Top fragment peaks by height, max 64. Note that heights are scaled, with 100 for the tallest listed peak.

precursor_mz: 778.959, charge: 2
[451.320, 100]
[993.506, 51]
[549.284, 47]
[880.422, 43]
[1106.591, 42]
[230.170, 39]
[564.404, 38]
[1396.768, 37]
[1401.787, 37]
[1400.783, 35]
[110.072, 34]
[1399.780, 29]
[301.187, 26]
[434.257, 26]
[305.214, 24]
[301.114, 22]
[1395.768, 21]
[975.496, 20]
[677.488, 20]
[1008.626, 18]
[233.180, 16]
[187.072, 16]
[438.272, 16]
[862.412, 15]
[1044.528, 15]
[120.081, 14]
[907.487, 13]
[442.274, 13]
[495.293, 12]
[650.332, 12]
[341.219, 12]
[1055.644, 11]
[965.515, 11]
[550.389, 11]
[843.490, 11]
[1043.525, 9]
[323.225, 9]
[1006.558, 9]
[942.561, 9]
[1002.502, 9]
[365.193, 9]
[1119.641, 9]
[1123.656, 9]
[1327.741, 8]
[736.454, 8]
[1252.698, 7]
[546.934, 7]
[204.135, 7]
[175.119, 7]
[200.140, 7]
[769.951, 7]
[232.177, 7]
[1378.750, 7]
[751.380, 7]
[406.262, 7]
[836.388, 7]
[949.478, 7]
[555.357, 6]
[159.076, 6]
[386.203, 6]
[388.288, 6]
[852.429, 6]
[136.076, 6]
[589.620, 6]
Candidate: [TMTpro]-EDTETLIK[TMTpro] [secure]
Molecular formula: C56[13C]14H119N11[15N]4O23
Matched intensity: 44%
Cleavages seen: 6 of 7
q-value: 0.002
Source protein: Testis-expressed protein 10 (TEX10, Q9NXF1)
Protein positions: 497-504
Organism: Homo sapiens
Measured neutral mass: 1555.903 Da
Interpreted peaks:
[451.320, 100] [y1]
[993.506, 51] [b6]
[549.284, 47] [b2]
[880.422, 43] [b5]
[1106.591, 42] [b7]
[230.170, 39] [none]
[564.404, 38] [y2]
[1396.768, 37] [none]
[1401.787, 37] [none]
[1400.783, 35] [none]
[110.072, 34] [none]
[1399.780, 29] [none]
[301.187, 26] [none]
[434.257, 26] [b1]
[305.214, 24] [tag ion]
[301.114, 22] [none]
[1395.768, 21] [none]
[975.496, 20] [b6-H2O]
[677.488, 20] [y3]
[1008.626, 18] [y6]
[233.180, 16] [none]
[187.072, 16] [none]
[438.272, 16] [none]
[862.412, 15] [b5-H2O]
[1044.528, 15] [none]
[120.081, 14] [none]
[907.487, 13] [none]
[442.274, 13] [none]
[495.293, 12] [none]
[650.332, 12] [b3]
[341.219, 12] [none]
[1055.644, 11] [none]
[965.515, 11] [a6]
[550.389, 11] [none]
[843.490, 11] [none]
[1043.525, 9] [none]
[323.225, 9] [none]
[1006.558, 9] [none]
[942.561, 9] [none]
[1002.502, 9] [none]
[365.193, 9] [none]
[1119.641, 9] [none]
[1123.656, 9] [y7]
[1327.741, 8] [none]
[736.454, 8] [none]
[1252.698, 7] [none]
[546.934, 7] [none]
[204.135, 7] [none]
[175.119, 7] [none]
[200.140, 7] [none]
[769.951, 7] [p-H2O++]
[232.177, 7] [none]
[1378.750, 7] [none]
[751.380, 7] [none]
[406.262, 7] [a1]
[836.388, 7] [none]
[949.478, 7] [none]
[555.357, 6] [none]
[159.076, 6] [none]
[386.203, 6] [none]
[388.288, 6] [none]
[852.429, 6] [a5]
[136.076, 6] [none]
[589.620, 6] [none]

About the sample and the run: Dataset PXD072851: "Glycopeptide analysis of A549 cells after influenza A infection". Experimental condition: organism: Homo sapiens; influenza A virus; strain: A549; material: cells; fraction: F14. Peptides were produced with trypsin as the protease. Precursor fragmentation: HCD.